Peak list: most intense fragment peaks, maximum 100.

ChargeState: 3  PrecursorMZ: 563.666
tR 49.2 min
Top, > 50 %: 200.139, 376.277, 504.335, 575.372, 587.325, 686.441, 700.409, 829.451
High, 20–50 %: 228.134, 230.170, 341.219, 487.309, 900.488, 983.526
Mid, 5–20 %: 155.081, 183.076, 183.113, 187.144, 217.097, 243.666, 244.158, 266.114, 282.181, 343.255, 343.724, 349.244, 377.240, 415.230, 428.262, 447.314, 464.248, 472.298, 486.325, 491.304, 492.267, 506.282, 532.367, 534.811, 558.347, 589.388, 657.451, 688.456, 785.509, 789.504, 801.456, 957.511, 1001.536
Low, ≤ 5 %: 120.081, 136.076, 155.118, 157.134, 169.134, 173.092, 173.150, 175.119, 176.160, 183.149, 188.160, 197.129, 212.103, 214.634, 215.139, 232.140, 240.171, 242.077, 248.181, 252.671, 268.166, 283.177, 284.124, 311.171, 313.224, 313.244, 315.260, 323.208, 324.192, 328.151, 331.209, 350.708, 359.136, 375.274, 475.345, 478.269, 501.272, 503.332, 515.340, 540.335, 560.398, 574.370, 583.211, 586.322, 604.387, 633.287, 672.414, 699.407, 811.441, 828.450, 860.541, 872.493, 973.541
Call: [+229.1629]-IEDLEATLAQK[+229.1629] [99%]
Molecular formula: C69[13C]8H131N15[15N]2O24
Monoisotopic mass: 1687.9762 Da
Explained intensity: 61%
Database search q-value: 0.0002
Precursor neutral mass: 1687.976 Da
Fragment annotation:
155.081 → internal AT-H2O
173.092 → internal AT
187.144 → internal TL-CO
197.129 → internal TL-H2O
215.139 → internal TL
230.170 → whole tag
244.158 → y2-NH3++
252.671 → y2++
315.260 → a1
343.255 → b1
376.277 → y1
472.298 → b2
486.325 → y2-H2O
487.309 → y2-NH3
504.335 → y2
558.347 → y3-NH3
575.372 → y3
587.325 → b3
672.414 → a4
688.456 → y4
700.409 → b4
789.504 → y5
801.456 → a5
811.441 → b5-H2O
829.451 → b5
860.541 → y6
872.493 → a6
900.488 → b6
973.541 → a7
983.526 → b7-H2O
1001.536 → b7

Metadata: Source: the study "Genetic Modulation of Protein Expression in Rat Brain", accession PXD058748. Species of origin: Rattus norvegicus. The sample: material: whole brain. The proteins were cleaved with trypsin. Fragmentation: HCD; instrument: Orbitrap Fusion.